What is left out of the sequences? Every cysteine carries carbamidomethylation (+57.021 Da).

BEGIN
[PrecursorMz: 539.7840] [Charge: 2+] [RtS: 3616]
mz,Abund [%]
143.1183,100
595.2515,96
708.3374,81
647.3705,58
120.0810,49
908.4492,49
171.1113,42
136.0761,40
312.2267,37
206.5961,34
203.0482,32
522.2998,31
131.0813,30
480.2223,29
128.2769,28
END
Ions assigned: {"y(3)": 480.2223, "y(4)": 595.2515, "y(5)": 708.3374, "y(7)": 908.4492, "b(2)": 171.1113, "a(2)": 143.1183}
ID: GISLIDSW(diox)R
Probability correct: 85%
Modifications: dioxidation on W8
Molecular formula: C47H75N13O16
Calculated mass: 1077.5455 Da
Error: +7.4 ppm
Intensity explained: 54%
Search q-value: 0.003
Source protein: chitinase (AO090020000207, Q2U4T9)
Measured neutral mass: 1077.553 Da

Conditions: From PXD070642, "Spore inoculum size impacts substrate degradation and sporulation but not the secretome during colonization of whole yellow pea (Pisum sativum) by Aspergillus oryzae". Species listed for the study: Lathyrus oleraceus and Aspergillus oryzae RIB40. Aqueous extracts of colonized peas; SDC lysis, TCEP/CAA reduction-alkylation, Lys-C/trypsin digestion, C18 cleanup; nanoLC C18 85 min gradient, Orbitrap Exploris 480 DDA HCD, technical triplicates. The protease used was trypsin. Measured on Orbitrap Exploris 480.